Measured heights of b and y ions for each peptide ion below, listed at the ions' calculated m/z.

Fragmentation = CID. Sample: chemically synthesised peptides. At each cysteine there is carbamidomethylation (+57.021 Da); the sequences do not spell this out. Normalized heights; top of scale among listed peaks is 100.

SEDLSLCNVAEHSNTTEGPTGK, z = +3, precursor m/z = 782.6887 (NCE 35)
  <peak mz="332.109" i="16"/> = b3+
  <peak mz="445.193" i="7"/> = b4+
  <peak mz="459.256" i="5"/> = y5+
  <peak mz="496.238" i="4"/> = y10++
  <peak mz="532.225" i="5"/> = b5+
  <peak mz="564.768" i="4"/> = y11++
  <peak mz="588.299" i="3"/> = y6+
  <peak mz="629.289" i="4"/> = y12++
  <peak mz="645.309" i="5"/> = b6+
  <peak mz="664.807" i="9"/> = y13++
  <peak mz="689.346" i="7"/> = y7+
  <peak mz="714.342" i="3"/> = y14++
  <peak mz="721.814" i="2"/> = b13++
  <peak mz="771.363" i="22"/> = y15++
  <peak mz="790.394" i="3"/> = y8+
  <peak mz="805.340" i="1"/> = b7+
  <peak mz="829.360" i="4"/> = b15++
  <peak mz="851.378" i="53"/> = y16++
  <peak mz="904.437" i="1"/> = y9+
  <peak mz="907.921" i="45"/> = y17++
  <peak mz="919.383" i="2"/> = b8+
  <peak mz="944.405" i="4"/> = b17++
  <peak mz="951.437" i="100"/> = y18++
  <peak mz="972.916" i="2"/> = b18++
  <peak mz="991.469" i="2"/> = y10+
  <peak mz="1007.979" i="26"/> = y19++
  <peak mz="1018.451" i="3"/> = b9+
  <peak mz="1021.442" i="1"/> = b19++
  <peak mz="1065.492" i="70"/> = y20++
  <peak mz="1071.966" i="2"/> = b20++
  <peak mz="1089.488" i="1"/> = b10+
  <peak mz="1100.477" i="2"/> = b21++

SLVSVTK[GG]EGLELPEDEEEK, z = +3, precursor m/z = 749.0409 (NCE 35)
  <peak mz="276.155" i="1"/> = y2+
  <peak mz="300.192" i="7"/> = b3+
  <peak mz="387.224" i="3"/> = b4+
  <peak mz="438.185" i="36"/> = y7++
  <peak mz="486.292" i="6"/> = b5+
  <peak mz="494.727" i="16"/> = y8++
  <peak mz="534.241" i="2"/> = y4+
  <peak mz="559.248" i="3"/> = y9++
  <peak mz="564.817" i="3"/> = b10++
  <peak mz="587.340" i="4"/> = b6+
  <peak mz="615.790" i="4"/> = y10++
  <peak mz="629.338" i="19"/> = b11++
  <peak mz="644.301" i="6"/> = y11++
  <peak mz="649.268" i="4"/> = y5+
  <peak mz="685.880" i="26"/> = b12++
  <peak mz="708.822" i="6"/> = y12++
  <peak mz="734.406" i="3"/> = b13++
  <peak mz="778.310" i="4"/> = y6+
  <peak mz="829.478" i="13"/> = b7+
  <peak mz="856.441" i="1"/> = b15++
  <peak mz="875.363" i="100"/> = y7+
  <peak mz="880.415" i="33"/> = y14++
  <peak mz="920.962" i="3"/> = b16++
  <peak mz="929.949" i="16"/> = y15++
  <peak mz="958.520" i="8"/> = b8+
  <peak mz="973.465" i="29"/> = y16++
  <peak mz="985.484" i="2"/> = b17++
  <peak mz="988.447" i="17"/> = y8+
  <peak mz="1015.542" i="4"/> = b9+
  <peak mz="1023.000" i="29"/> = y17++
  <peak mz="1050.005" i="2"/> = b18++
  <peak mz="1117.490" i="6"/> = y9+
  <peak mz="1128.626" i="4"/> = b10+
  <peak mz="1257.668" i="7"/> = b11+
  <peak mz="1370.753" i="7"/> = b12+

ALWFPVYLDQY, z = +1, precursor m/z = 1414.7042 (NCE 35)
  <peak mz="518.276" i="3"/> = b4+
  <peak mz="615.329" i="3"/> = b5+
  <peak mz="701.314" i="17"/> = y5+
  <peak mz="714.397" i="17"/> = b6+
  <peak mz="800.383" i="1"/> = y6+
  <peak mz="877.461" i="28"/> = b7+
  <peak mz="897.435" i="97"/> = y7+
  <peak mz="990.545" i="43"/> = b8+
  <peak mz="1044.504" i="50"/> = y8+
  <peak mz="1105.572" i="20"/> = b9+
  <peak mz="1230.583" i="28"/> = y9+
  <peak mz="1233.630" i="100"/> = b10+
  <peak mz="1343.667" i="2"/> = y10+

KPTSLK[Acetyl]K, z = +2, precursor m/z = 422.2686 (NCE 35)
  <peak mz="147.113" i="20"/> = y1+
  <peak mz="207.621" i="1"/> = b4++
  <peak mz="226.155" i="3"/> = b2+
  <peak mz="259.171" i="3"/> = y4++
  <peak mz="317.218" i="18"/> = y2+
  <peak mz="327.203" i="3"/> = b3+
  <peak mz="349.216" i="2"/> = b6++
  <peak mz="358.221" i="4"/> = y6++
  <peak mz="414.235" i="100"/> = b4+
  <peak mz="430.302" i="18"/> = y3+
  <peak mz="527.319" i="31"/> = b5+
  <peak mz="697.424" i="27"/> = b6+
  <peak mz="715.435" i="7"/> = y6+

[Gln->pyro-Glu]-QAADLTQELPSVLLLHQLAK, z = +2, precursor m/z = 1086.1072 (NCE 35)
  <peak mz="331.234" i="3"/> = y3+
  <peak mz="369.140" i="8"/> = b4+
  <peak mz="459.293" i="9"/> = y4+
  <peak mz="482.225" i="11"/> = b5+
  <peak mz="561.356" i="3"/> = y10++
  <peak mz="583.272" i="16"/> = b6+
  <peak mz="596.352" i="14"/> = y5+
  <peak mz="609.882" i="3"/> = y11++
  <peak mz="666.424" i="4"/> = y12++
  <peak mz="709.436" i="11"/> = y6+
  <peak mz="711.331" i="5"/> = b7+
  <peak mz="730.945" i="7"/> = y13++
  <peak mz="794.975" i="4"/> = y14++
  <peak mz="822.520" i="26"/> = y7+
  <peak mz="840.373" i="65"/> = b8+
  <peak mz="845.499" i="15"/> = y15++
  <peak mz="856.965" i="4"/> = b16++
  <peak mz="902.041" i="24"/> = y16++
  <peak mz="920.994" i="29"/> = b17++
  <peak mz="935.604" i="27"/> = y8+
  <peak mz="953.457" i="16"/> = b9+
  <peak mz="959.554" i="11"/> = y17++
  <peak mz="977.536" i="7"/> = b18++
  <peak mz="995.073" i="17"/> = y18++
  <peak mz="1013.054" i="13"/> = b19++
  <peak mz="1030.591" i="13"/> = y19++
  <peak mz="1034.672" i="11"/> = y9+
  <peak mz="1050.510" i="14"/> = b10+
  <peak mz="1121.704" i="8"/> = y10+
  <peak mz="1137.542" i="2"/> = b11+
  <peak mz="1218.757" i="100"/> = y11+
  <peak mz="1236.611" i="6"/> = b12+
  <peak mz="1331.841" i="25"/> = y12+
  <peak mz="1349.695" i="1"/> = b13+
  <peak mz="1460.884" i="14"/> = y13+
  <peak mz="1462.779" i="7"/> = b14+
  <peak mz="1575.863" i="2"/> = b15+
  <peak mz="1588.942" i="6"/> = y14+
  <peak mz="1689.990" i="2"/> = y15+
  <peak mz="1712.922" i="4"/> = b16+
  <peak mz="1840.980" i="2"/> = b17+
  <peak mz="1954.064" i="5"/> = b18+

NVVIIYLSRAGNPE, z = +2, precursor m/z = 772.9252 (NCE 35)
  <peak mz="245.113" i="35"/> = y2+
  <peak mz="313.187" i="2"/> = b3+
  <peak mz="359.156" i="6"/> = y3+
  <peak mz="416.178" i="4"/> = y4+
  <peak mz="426.271" i="2"/> = b4+
  <peak mz="487.215" i="18"/> = y5+
  <peak mz="503.751" i="2"/> = y9++
  <peak mz="529.821" i="3"/> = b9++
  <peak mz="539.355" i="4"/> = b5+
  <peak mz="560.293" i="3"/> = y10++
  <peak mz="565.340" i="2"/> = b10++
  <peak mz="593.851" i="3"/> = b11++
  <peak mz="616.835" i="7"/> = y11++
  <peak mz="643.316" i="17"/> = y6+
  <peak mz="650.872" i="9"/> = b12++
  <peak mz="666.370" i="5"/> = y12++
  <peak mz="699.399" i="17"/> = b13++
  <peak mz="702.419" i="7"/> = b6+
  <peak mz="715.904" i="8"/> = y13++
  <peak mz="730.348" i="70"/> = y7+
  <peak mz="815.503" i="15"/> = b7+
  <peak mz="843.432" i="16"/> = y8+
  <peak mz="902.535" i="11"/> = b8+
  <peak mz="1006.495" i="10"/> = y9+
  <peak mz="1058.636" i="39"/> = b9+
  <peak mz="1119.579" i="4"/> = y10+
  <peak mz="1129.673" i="15"/> = b10+
  <peak mz="1186.694" i="11"/> = b11+
  <peak mz="1232.663" i="2"/> = y11+
  <peak mz="1300.737" i="100"/> = b12+
  <peak mz="1331.732" i="1"/> = y12+